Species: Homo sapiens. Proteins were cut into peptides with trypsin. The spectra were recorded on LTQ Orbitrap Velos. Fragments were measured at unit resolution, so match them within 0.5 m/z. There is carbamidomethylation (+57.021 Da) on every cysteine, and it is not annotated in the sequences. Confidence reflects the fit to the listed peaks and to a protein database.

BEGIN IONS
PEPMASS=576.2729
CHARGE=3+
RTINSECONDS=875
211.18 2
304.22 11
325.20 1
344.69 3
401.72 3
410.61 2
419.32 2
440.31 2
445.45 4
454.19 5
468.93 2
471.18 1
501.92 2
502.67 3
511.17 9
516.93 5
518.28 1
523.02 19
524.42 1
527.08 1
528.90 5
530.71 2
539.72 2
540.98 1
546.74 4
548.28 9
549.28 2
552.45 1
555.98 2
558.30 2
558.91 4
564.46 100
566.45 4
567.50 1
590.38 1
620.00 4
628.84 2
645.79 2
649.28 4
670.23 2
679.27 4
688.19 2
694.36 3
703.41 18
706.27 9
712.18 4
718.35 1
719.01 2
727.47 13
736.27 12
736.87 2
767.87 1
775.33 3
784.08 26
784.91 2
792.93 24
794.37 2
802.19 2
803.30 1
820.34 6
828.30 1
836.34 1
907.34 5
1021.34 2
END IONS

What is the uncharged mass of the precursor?
1725.797 Da [(m/z − 1.00728) × 3].

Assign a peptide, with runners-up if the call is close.
AALNTVHEANGTEDER, 0.99

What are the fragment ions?
* 304.22 = y2
* 511.17 = b10^2 or y9^2
* 523.02 = y14-18^3
* 539.72 = b11^2
* 548.28 = y4
* 549.28 = y4 M+1
* 628.84 = y11^2
* 649.28 = y5
* 679.27 = y12^2
* 703.41 = b14-18^2
* 706.27 = y6
* 727.47 = y13-18^2
* 736.27 = y13^2
* 784.08 = y14-18^2
* 792.93 = y14^2
* 820.34 = y7
* 907.34 = b9

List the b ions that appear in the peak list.
b9 and b11.

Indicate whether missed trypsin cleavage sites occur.
None.